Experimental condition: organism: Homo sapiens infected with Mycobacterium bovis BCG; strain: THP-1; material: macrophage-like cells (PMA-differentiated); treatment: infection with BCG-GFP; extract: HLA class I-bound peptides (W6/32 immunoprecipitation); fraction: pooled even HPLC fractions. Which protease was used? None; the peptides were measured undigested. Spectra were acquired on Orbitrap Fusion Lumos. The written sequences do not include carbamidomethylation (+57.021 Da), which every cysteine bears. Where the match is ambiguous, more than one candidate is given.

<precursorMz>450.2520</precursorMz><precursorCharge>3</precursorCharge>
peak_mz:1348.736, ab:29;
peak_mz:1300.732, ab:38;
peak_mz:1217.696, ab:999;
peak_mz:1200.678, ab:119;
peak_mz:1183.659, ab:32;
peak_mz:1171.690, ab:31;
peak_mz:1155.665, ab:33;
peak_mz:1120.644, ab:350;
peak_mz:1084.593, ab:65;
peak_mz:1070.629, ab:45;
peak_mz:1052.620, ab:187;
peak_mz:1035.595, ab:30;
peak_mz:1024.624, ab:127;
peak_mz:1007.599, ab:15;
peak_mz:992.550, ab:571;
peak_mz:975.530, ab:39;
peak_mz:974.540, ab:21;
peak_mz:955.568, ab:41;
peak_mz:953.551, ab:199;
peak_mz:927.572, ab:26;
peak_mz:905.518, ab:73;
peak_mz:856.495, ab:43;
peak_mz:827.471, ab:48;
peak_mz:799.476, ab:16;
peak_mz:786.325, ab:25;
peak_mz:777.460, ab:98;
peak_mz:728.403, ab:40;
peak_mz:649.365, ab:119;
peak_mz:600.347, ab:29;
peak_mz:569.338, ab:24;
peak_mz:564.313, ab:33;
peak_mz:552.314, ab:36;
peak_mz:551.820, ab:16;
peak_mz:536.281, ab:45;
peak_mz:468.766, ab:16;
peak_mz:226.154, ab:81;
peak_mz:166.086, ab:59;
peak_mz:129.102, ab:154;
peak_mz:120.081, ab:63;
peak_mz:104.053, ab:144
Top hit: MPKSQKLRDVF
Estimated confidence: 0.99
Also possible: none
PTMs: none
Formula: C60H101N17O16S
Error: +0.7 ppm
Backbone bonds with an ion: 9 of 10
Protein match: 1-phosphatidylinositol 4,5-bisphosphate phosphodiesterase beta-2 (PLCB2, Q00722)
Position in protein: 75-85
Order not fixed by the main ion series: R8-D9
Annotation: 104.053 = immonium M, 120.081 = immonium F, 166.086 = y1, 226.154 = PK internal, 536.281 = y4, 551.820 = y9-H2O^2+, 552.314 = y9-NH3^2+, 569.338 = PKSQK internal, 600.347 = y10-H2O^2+, 649.365 = y5, 777.460 = y6, 905.518 = y7, 974.540 = y8-H2O, 975.530 = y8-NH3, 992.550 = y8, 1084.593 = b9, 1120.644 = y9, 1155.665 = a10, 1183.659 = b10, 1200.678 = y10-NH3, 1217.696 = y10, 1348.736 = p